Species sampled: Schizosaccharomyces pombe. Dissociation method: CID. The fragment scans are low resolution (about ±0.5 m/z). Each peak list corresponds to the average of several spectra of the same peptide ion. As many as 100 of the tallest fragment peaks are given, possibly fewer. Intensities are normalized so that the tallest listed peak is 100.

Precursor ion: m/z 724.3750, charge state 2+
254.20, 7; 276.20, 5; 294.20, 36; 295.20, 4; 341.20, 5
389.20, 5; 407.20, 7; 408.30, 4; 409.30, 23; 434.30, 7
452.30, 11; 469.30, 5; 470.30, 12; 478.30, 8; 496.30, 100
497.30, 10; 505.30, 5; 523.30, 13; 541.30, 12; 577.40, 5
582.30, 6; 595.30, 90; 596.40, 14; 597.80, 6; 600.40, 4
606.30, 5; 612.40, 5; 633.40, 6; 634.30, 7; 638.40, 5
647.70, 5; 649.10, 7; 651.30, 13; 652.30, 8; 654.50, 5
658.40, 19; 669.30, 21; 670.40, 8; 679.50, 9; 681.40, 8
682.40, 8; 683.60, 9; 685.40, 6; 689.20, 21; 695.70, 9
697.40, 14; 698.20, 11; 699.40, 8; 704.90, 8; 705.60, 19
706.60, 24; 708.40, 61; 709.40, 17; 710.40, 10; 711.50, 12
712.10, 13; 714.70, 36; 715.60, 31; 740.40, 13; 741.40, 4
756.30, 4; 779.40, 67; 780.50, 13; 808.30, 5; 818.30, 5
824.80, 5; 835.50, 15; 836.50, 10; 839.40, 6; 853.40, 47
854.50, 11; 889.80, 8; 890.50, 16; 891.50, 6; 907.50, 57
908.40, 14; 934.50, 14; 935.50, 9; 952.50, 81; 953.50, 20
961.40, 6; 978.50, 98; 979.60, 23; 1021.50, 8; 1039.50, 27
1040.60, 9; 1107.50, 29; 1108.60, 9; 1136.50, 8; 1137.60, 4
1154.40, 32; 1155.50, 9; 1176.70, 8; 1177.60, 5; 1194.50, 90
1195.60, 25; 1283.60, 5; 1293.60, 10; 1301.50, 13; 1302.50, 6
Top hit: GPVSEAQAIVSDFK
Chance of being right: 99%
Not ruled out: none
PTMs: none; Calculated mass: 1446.7355 Da; Intensity explained: 72%; Backbone bonds with an ion: 12 of 13; Order not shown by the fragments: G1-P2
Assignments: y4 at 496.30, y9 at 978.50, y5 at 595.30, y11 at 1194.50, b10 at 952.50, y7 at 779.40, y6 at 708.40, y8 at 907.50, b9 at 853.40, y2 at 294.20, b12 at 1154.40, y10 at 1107.50, b11 at 1039.50, y11+i at 1195.60, y9+i at 979.60, y3 at 409.30, b7 at 669.30, b10+i at 953.50, y6+i at 709.40, b9-H2O at 835.50, y8+i at 908.40, y5+i at 596.40, b10-H2O at 934.50, y7+i at 780.50, b6-H2O at 523.30, b13 at 1301.50, b7-H2O at 651.30, b8 at 740.40, b5 at 470.30, b6 at 541.30, b9+i at 854.50, y4+i at 497.30, b9-H2O+i at 836.50, y12 at 1293.60, b12+i at 1155.50, y10+i at 1108.60, b11+i at 1040.60, b11-H2O at 1021.50, b12-H2O at 1136.50, b7+i at 670.40, b3 at 254.20, b13+i at 1302.50, y11^2 at 597.80, y9-NH3 at 961.40, y2-H2O at 276.20, b13-H2O at 1283.60, b4 at 341.20, b8+i at 741.40